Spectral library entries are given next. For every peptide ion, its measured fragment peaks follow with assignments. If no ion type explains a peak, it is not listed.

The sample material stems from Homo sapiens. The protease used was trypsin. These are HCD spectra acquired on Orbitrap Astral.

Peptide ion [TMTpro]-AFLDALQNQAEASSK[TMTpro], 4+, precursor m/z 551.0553
120.081 (15)[Imm-F] 305.212 (16)[cleaved tag] 314.146 (15)[int. NQA] 339.707 (15)[y4-H2O^2] 376.254 (34)[b1]
451.317 (56)[y1] 523.321 (54)[b2] 538.351 (24)[y2] 607.374 (15)[y3-H2O] 624.835 (27)[y9-H2O^2]
625.384 (34)[y3] 636.400 (22)[b3] 751.427 (100)[b4] 825.471 (21)[y5] 935.552 (25)[b6]
1063.605 (16)[b7]
Reliability: 99%

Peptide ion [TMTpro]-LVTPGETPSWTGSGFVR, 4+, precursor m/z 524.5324
120.080 (10)[Imm-F] 155.081 (22)[int. PG] 157.098 (7)[int. PS-CO] 159.091 (81)[Imm-W] 175.120 (12)[y1]
185.091 (17)[int. PS] 274.152 (12)[y5-H2O^2] 284.123 (21)[int. PGE] 288.119 (9)[int. GET] 305.215 (12)[cleaved tag]
353.192 (10)[y7-H2O^2] 385.171 (24)[int. TPGE] 418.298 (68)[b1] 478.275 (17)[y4] 489.370 (12)[a2]
489.740 (8)[y9-H2O^2] 517.366 (100)[b2] 547.296 (7)[y5-H2O] 565.307 (19)[y5] 597.800 (8)[y11^2]
600.402 (18)[b3-H2O] 618.413 (52)[b3] 622.329 (82)[y6] 705.366 (11)[y7-H2O] 723.375 (27)[y7]
739.352 (22)[y14^2] 901.530 (11)[b6] 909.458 (9)[y8] 978.477 (8)[y9-H2O] 996.484 (9)[y9]
1093.545 (12)[y10]
Reliability: 99%